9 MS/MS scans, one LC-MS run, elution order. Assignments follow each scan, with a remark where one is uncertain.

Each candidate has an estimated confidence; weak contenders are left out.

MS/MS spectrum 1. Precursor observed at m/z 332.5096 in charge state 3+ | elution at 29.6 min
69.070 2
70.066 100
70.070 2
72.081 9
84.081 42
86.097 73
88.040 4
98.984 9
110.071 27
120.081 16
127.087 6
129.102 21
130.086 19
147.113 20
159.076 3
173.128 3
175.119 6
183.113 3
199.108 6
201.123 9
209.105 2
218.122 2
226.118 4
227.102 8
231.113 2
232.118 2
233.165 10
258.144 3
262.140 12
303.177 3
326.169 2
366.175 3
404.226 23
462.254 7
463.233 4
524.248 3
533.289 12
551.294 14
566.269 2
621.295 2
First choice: PEVHASLDK [secure]
Bonds covered: 7 of 8
Peaks accounted for: y1 = 147.11, y2 = 262.14, y4 = 462.25, y5 = 533.29, b2 = 227.10, b3 = 326.17, b4 = 463.23, b4^2+ = 232.12, b6 = 621.30, y1-H2O = 129.10, y1-NH3 = 130.09, y5-H2O^2+ = 258.14, a2 = 199.11, AS internal = 159.08, SL-CO internal = 173.13, SL-H2O internal = 183.11, SL internal = 201.12, EVH internal = 366.18, P immonium = 70.07, V immonium = 72.08, K-NH3 immonium = 84.08, L/I immonium = 86.10, D immonium = 88.04, H immonium = 110.07

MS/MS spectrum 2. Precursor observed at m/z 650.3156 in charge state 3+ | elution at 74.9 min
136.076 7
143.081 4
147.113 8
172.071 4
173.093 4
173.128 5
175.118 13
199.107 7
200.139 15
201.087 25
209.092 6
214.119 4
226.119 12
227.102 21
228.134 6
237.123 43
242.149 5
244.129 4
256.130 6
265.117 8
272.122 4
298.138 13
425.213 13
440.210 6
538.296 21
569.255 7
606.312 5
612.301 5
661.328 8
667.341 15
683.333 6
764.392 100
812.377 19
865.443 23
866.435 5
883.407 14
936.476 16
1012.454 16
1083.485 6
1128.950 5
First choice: DKPEAAAEAEATPELSYR via the M+1 peak [secure]
Bonds covered: 12 of 17
Peaks accounted for: y1 = 175.12, y3 = 425.21, y4 = 538.30, y5 = 667.34, y6 = 764.39, y7 = 865.44, y8 = 936.48, b2 = 244.13, b6 = 612.30, b7 = 683.33, b8 = 812.38, b9 = 883.41, b10 = 1012.45, b11 = 1083.49, b2-H2O = 226.12, b2-NH3 = 227.10, b6-NH3^2+ = 298.14, AA internal = 143.08, AT internal = 173.09, TP internal = 199.11, EA internal = 201.09, AAA internal = 214.12, EAA internal = 272.12, PEAAA internal = 440.21, PEAAAE internal = 569.26, Y immonium = 136.08

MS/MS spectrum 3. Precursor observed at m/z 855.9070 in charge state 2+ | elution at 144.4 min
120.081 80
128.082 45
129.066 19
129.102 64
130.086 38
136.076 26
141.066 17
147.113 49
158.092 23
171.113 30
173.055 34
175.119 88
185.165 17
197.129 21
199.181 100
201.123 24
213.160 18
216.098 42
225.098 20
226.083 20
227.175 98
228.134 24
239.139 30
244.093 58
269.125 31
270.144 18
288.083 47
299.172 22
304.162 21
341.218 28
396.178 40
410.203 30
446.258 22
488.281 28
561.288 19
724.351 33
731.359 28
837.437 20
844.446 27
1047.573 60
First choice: DGDFNNPLLYDGEIK via the M+1 peak [secure]
Bonds covered: 8 of 14
Peaks accounted for: y1 = 147.11, y4 = 446.26, y5 = 561.29, y6 = 724.35, y7 = 837.44, y9 = 1047.57, b2 = 173.06, b3 = 288.08, y1-H2O = 129.10, y1-NH3 = 130.09, F immonium = 120.08, Y immonium = 136.08

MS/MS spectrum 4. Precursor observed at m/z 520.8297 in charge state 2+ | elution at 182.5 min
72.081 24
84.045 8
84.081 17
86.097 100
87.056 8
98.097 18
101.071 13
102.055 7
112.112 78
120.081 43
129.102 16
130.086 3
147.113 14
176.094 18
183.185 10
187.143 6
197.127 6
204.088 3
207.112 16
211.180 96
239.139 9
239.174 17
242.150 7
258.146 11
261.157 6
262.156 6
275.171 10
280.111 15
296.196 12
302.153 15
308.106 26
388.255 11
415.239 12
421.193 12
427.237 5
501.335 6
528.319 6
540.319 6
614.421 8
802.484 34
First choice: (+26.02)-VLGMILLQK [probable]
Bonds covered: 7 of 8
Peaks accounted for: y1 = 147.11, y2 = 275.17, y3 = 388.26, y4 = 501.34, y5 = 614.42, y7 = 802.48, b2 = 239.17, b3 = 296.20, b4 = 427.24, b5 = 540.32, y1-H2O = 129.10, y1-NH3 = 130.09, y2-NH3 = 258.15, a1 = 98.10, a2 = 211.18, LQ internal = 242.15, LGM internal = 302.15, LGMI internal = 415.24, V immonium = 72.08, Q-NH3 immonium = 84.05, K-NH3 immonium = 84.08, L/I immonium = 86.10, Q immonium = 101.07

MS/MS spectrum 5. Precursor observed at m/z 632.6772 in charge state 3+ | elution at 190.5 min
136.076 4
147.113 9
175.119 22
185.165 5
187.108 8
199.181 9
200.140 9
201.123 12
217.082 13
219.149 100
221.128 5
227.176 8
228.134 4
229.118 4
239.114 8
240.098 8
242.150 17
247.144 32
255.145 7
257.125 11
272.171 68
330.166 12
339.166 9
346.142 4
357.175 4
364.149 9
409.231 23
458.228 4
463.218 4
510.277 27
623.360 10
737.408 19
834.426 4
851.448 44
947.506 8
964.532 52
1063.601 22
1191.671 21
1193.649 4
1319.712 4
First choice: VFTDIQQVLNNLTHPR via the M+1 peak [secure]
Bonds covered: 12 of 15
Peaks accounted for: y1 = 175.12, y2 = 272.17, y3 = 409.23, y4 = 510.28, y5 = 623.36, y6 = 737.41, y7 = 851.45, y8 = 964.53, y9 = 1063.60, y11 = 1319.71, b2 = 247.14, b4 = 463.22, y2-NH3 = 255.15, y7-NH3 = 834.43, y8-NH3 = 947.51, a2 = 219.15, QV-CO internal = 200.14, DI-CO internal = 201.12, TD internal = 217.08, QV internal = 228.13, DI internal = 229.12, TH internal = 239.11, IQ internal = 242.15, QQ internal = 257.13, TDI internal = 330.17, FTD-H2O internal = 346.14, DIQ internal = 357.18, FTD internal = 364.15, TDIQ internal = 458.23

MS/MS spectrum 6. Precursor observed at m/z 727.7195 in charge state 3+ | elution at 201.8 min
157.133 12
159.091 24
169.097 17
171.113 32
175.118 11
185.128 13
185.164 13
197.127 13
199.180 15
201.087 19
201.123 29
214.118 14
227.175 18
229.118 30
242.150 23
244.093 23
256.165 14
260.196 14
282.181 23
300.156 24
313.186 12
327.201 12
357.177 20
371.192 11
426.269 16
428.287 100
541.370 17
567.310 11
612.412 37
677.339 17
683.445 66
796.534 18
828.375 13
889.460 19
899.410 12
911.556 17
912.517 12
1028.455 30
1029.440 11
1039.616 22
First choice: LDAADNEVAELGADIAALPALK via the M+1 peak [secure]
Bonds covered: 14 of 21
Peaks accounted for: y2 = 260.20, y4 = 428.29, y5 = 541.37, y6 = 612.41, y7 = 683.45, y8 = 796.53, y9 = 911.56, y11 = 1039.62, b2 = 229.12, b3 = 300.16, b4 = 371.19, b8 = 828.38, b9 = 899.41, b10 = 1028.46, a2 = 201.12, IA-CO internal = 157.13, PA internal = 169.10, VA internal = 171.11, IA internal = 185.13, AE internal = 201.09, LGA internal = 242.15, NE internal = 244.09, IAA internal = 256.17, ALP internal = 282.18, LGAD internal = 357.18

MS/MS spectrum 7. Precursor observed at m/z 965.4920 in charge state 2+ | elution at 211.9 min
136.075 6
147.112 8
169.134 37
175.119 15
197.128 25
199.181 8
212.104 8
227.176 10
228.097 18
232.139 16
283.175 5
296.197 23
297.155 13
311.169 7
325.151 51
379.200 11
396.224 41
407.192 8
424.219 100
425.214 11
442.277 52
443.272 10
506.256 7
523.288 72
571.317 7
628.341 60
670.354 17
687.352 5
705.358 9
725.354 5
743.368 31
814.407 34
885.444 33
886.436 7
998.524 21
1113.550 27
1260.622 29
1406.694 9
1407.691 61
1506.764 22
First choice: (+43.01)-ANPVVFFDIAANGEPLGR [outside chance]
Peaks accounted for: y1 = 175.12, y2 = 232.14, y4 = 442.28, y5 = 571.32, y6 = 628.34, y13 = 1406.69, b4 = 425.21, y7-NH3 = 725.35

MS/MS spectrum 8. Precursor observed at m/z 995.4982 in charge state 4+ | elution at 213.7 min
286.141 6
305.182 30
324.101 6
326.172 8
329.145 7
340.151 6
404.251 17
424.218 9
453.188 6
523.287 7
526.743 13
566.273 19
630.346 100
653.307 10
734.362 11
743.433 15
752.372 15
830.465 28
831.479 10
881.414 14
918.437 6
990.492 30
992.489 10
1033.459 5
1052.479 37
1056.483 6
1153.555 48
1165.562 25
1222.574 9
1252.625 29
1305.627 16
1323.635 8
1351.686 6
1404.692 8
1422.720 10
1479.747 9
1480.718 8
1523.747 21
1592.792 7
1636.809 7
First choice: HEWISVENGIGTVGISNFAQEALGDVVYC(+57.02)SLPEVGTK via the M+3 peak [probable]; else HEWISVENGIGTVGISN(+0.98)FAQEALGDVVYC(+57.02)SLPEVGTK via the M+2 peak [outside chance]
Bonds covered: 21 of 36
Peaks accounted for for the first candidate: y3 = 305.18, y4 = 404.25, y6 = 630.35, y7 = 743.43, y8 = 830.47, y9 = 990.49, y10 = 1153.56, y11 = 1252.63, y12 = 1351.69, y14 = 1523.75, y15 = 1636.81, b3 = 453.19, b4 = 566.27, b5 = 653.31, b6 = 752.37, b7 = 881.41, b9 = 1052.48, b9^2+ = 526.74, b10 = 1165.56, b11 = 1222.57, b12 = 1323.64, b15 = 1592.79, b6-H2O = 734.36, b12-H2O = 1305.63, b13-H2O = 1404.69, LGD internal = 286.14, YC(+57.02) internal = 324.10, PEV internal = 326.17, AQE internal = 329.15

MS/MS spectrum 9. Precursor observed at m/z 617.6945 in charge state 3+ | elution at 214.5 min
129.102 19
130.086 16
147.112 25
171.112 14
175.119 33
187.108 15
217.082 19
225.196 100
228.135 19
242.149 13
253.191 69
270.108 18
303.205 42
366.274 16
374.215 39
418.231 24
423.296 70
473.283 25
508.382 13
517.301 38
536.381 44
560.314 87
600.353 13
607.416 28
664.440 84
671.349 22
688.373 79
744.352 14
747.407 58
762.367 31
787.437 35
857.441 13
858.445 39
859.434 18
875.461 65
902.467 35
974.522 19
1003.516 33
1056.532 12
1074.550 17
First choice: (+26.02)-LLLGLAGLATDVQSVAQR [probable]
Bonds covered: 15 of 17
Peaks accounted for: y1 = 175.12, y3 = 374.22, y4 = 473.28, y5 = 560.31, y6 = 688.37, y7 = 787.44, y8 = 902.47, y9 = 1003.52, y10 = 1074.55, b2 = 253.19, b3 = 366.27, b4 = 423.30, b5 = 536.38, b6 = 607.42, b7 = 664.44, y6-NH3 = 671.35, y10-H2O = 1056.53, a2 = 225.20, a5 = 508.38, LG internal = 171.11, SV internal = 187.11, TD internal = 217.08, VQ internal = 228.14, GLA internal = 242.15

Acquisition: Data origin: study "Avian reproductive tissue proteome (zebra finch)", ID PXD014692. In terms of species, the sample is from Taeniopygia guttata. The study characterises the germline-restricted chromosome (GRC) of the zebra finch and tests whether GRC-linked gene paralogs are translated. Testes from seven males and ovaries from two females were analysed by gel-fractionated shotgun proteomics, searching for peptides specific to GRC-linked versus autosomal paralogs. Conditions of this sample: run type: fraction series; extract: RIPA buffer protein extract, SDS-PAGE in-gel tryptic digest. Proteolysis was carried out with trypsin. These are HCD spectra acquired on Q Exactive.